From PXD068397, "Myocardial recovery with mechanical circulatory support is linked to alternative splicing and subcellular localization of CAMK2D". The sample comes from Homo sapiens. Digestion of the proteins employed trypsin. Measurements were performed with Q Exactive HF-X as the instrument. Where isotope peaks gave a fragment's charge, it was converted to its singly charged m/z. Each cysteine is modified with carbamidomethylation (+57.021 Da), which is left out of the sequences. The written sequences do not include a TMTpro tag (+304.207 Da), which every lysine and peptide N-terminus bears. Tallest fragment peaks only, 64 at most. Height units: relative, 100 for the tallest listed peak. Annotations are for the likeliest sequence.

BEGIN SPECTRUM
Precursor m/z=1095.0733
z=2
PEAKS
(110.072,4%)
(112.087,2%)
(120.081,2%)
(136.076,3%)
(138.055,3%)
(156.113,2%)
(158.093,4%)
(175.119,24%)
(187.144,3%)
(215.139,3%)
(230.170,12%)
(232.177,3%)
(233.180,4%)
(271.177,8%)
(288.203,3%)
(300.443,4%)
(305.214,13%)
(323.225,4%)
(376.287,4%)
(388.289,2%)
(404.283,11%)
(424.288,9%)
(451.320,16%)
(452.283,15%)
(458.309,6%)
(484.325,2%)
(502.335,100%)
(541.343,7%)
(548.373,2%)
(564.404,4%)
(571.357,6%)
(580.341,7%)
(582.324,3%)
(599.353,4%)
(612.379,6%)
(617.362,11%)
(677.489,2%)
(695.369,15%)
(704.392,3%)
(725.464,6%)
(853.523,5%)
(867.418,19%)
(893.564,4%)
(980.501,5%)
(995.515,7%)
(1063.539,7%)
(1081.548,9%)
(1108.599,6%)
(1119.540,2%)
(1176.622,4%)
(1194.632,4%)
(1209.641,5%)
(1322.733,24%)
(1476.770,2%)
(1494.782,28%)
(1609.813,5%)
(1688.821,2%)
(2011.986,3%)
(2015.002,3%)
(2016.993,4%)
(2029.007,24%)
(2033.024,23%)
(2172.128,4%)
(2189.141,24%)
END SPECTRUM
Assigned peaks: 112.087 (imm. R-NH3), 120.081 (imm. F), 136.076 (imm. Y), 158.093 (y1-NH3), 175.119 (y1), 187.144 (internal LT-CO), 215.139 (internal LT), 271.177 (y2-NH3), 288.203 (y2), 305.214 (intact tag), 424.288 (a1), 452.283 (b1), 484.325 (y4-H2O), 502.335 (y4), 580.341 (b2), 599.353 (y5-H2O), 617.362 (y5), 695.369 (b3), 704.392 (y6), 867.418 (b5), 980.501 (b6), 995.515 (y8), 1063.539 (b7-H2O), 1081.548 (b7), 1108.599 (y9), 1176.622 (b8-H2O), 1194.632 (b8), 1209.641 (y10), 1322.733 (y11), 1476.770 (y13-H2O), 1494.782 (y13), 1609.813 (y14), 2189.141 (p)
Candidate peptides:
- FQDGDLTLYQSN(+0.98)TILR | very high
Formula: C91[13C]7H154N22[15N]2O32 | Precursor error: -0.7 ppm | Intensity explained: 67% | Bond coverage: 12 of 15 | Species: Homo sapiens | Neutral mass: 2188.132 Da | Residues the ladder does not order: G4-D5, Y9-Q10, T13-I14